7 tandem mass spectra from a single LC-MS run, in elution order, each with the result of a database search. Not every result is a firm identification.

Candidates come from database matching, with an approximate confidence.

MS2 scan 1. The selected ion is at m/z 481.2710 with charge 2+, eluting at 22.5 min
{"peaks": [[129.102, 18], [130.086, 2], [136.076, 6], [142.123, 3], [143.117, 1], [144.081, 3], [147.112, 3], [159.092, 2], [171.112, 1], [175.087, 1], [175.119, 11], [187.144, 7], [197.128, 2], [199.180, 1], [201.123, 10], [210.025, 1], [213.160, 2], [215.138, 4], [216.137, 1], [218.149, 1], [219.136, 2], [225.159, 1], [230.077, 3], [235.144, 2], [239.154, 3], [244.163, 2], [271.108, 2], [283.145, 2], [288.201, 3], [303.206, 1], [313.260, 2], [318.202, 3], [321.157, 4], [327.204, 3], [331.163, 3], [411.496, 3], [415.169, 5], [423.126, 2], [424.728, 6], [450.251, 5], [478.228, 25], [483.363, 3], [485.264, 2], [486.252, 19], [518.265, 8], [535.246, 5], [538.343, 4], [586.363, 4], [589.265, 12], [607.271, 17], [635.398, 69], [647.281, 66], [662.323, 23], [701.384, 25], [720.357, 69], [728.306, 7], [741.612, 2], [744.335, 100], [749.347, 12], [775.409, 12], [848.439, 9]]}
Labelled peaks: 147.112: y1 | 331.163: y3 | 478.228: y4 | 607.271: y5 | 720.357: y6 | 848.439: y7 | 424.728: y7^2 | 129.102: y1-18 | 130.086: y1-17 | 216.137: y2-18 | 589.265: y5-18 | 225.159: b2-17
Putative peptide: LKLEFD[Dehydrated]SK [0.75]; alternatively LKLEFDS[Dehydrated]K [0.15]
Positional isomers that this scan does not fully resolve.

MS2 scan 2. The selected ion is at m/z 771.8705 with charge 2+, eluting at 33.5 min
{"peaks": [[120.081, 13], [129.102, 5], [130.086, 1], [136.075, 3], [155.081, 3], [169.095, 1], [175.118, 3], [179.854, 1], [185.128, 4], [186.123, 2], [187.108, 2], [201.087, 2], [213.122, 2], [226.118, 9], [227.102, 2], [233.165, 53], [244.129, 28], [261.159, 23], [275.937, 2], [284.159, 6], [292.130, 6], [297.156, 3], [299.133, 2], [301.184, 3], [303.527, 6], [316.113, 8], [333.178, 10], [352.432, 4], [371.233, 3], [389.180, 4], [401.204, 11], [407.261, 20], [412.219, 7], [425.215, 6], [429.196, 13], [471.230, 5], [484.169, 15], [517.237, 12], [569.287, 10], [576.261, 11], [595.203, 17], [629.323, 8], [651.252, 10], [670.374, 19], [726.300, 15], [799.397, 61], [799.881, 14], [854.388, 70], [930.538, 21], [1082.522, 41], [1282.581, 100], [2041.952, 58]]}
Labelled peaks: 333.178: y3 | 484.169: y4 | 726.300: y6 | 854.388: y7 | 1082.522: y9 | 1282.581: y11 | 261.159: b2 | 576.261: b5 | 930.538: b8 | 129.102: y1-18 | 130.086: y1-17 | 186.123: y2-18 | 187.108: y2-17 | 595.203: y5-18 | 233.165: a2 | 185.128: internal-IA | 201.087: internal-AE | 316.113: internal-AED | 429.196: internal-IAED | 120.081: immonium F
Putative peptide: FIAEDIKIEC[Trioxidation]EGK [0.90]

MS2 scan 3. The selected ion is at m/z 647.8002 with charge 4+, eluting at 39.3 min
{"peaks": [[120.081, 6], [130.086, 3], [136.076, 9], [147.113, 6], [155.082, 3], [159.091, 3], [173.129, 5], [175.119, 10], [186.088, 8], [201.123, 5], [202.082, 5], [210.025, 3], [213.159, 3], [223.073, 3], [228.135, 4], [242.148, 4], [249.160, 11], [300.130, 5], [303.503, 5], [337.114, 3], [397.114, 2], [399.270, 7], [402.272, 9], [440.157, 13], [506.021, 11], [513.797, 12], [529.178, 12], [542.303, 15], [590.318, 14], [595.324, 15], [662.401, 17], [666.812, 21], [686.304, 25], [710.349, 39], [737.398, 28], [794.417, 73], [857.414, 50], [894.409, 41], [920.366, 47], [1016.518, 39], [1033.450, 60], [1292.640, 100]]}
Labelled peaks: 175.119: y1 | 595.324: y4 | 710.349: y5 | 857.414: y6 | 186.088: b2 | 300.130: b3 | 686.304: b12^2 | 120.081: immonium F | 136.076: immonium Y
Putative peptide: GQNLVEC[Carbamidomethyl]PNC[Carbamidomethyl]KADMIFDEYKR picked at isotope +1 [0.80]; alternatively GQNLVEC[Carbamidomethyl]PN[Deamidated]C[Carbamidomethyl]KADMIFDEYKR [0.05]
The extra dalton could be deamidation or an isotope peak.

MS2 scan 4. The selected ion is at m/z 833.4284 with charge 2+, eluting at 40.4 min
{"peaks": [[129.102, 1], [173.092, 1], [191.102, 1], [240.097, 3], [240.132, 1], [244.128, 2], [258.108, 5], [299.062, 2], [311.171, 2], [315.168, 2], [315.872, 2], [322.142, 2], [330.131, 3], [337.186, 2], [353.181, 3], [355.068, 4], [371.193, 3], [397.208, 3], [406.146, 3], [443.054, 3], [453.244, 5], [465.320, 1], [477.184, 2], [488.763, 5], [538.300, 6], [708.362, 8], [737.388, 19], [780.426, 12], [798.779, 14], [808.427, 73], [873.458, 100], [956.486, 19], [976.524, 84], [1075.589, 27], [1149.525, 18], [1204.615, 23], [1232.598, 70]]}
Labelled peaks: 191.102: y2 | 737.388: b7 | 808.427: b8 | 453.244: b9^2 | 976.524: b10 | 488.763: b10^2 | 1075.589: b11 | 538.300: b11^2 | 1204.615: b12 | 173.092: y2-18 | 244.128: y3-18 | 315.168: y4-18 | 240.132: internal-PAA | 311.171: internal-PAAA | 330.131: internal-EEA | 397.208: internal-PAVE
Putative peptide: [Formyl]-IERPAAAAPAVEEAATA [0.35]

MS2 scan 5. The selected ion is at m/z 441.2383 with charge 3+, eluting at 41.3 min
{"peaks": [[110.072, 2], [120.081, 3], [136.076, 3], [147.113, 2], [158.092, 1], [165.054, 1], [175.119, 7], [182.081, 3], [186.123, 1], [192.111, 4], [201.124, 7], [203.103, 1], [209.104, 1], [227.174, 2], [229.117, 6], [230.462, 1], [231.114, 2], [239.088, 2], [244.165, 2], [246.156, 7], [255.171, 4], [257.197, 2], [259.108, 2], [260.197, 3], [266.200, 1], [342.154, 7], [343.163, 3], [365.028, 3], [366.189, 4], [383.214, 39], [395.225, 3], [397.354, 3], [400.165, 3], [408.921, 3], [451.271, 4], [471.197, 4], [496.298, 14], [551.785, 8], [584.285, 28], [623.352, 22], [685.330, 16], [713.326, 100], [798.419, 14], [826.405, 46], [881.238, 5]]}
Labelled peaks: 175.119: y1 | 246.156: y2 | 383.214: y3 | 192.111: y3^2 | 496.298: y4 | 471.197: b3 | 584.285: b4 | 713.326: b5 | 826.405: b6 | 158.092: y1-17 | 366.189: y3-17 | 685.330: a5 | 209.104: internal-HA | 227.174: internal-LI | 110.072: immonium H | 136.076: immonium Y
Putative peptide: YRELELIHAR with a sodium ion in place of a proton (+21.982 Da) (unlocalised) [0.90]

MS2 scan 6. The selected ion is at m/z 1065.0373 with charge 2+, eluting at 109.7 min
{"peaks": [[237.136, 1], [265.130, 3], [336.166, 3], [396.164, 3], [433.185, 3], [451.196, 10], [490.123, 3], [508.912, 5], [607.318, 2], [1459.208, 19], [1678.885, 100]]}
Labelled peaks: 1678.885: y15 | 265.130: b2 | 336.166: b3 | 451.196: b4 | 433.185: b4-18 | 237.136: a2
Putative peptide: [Formyl]-HVADPFGYNLLTVLGAEER [0.40]

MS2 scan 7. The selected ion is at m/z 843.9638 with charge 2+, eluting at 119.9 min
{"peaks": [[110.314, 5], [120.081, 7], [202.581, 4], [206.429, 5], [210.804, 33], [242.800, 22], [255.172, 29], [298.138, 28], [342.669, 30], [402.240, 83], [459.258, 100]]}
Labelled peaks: no assignments
Putative peptide: not identified

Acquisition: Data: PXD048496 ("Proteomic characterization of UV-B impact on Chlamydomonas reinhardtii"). Biological source: Chlamydomonas reinhardtii. Protease for the digest: trypsin. Data acquired on Q Exactive HF.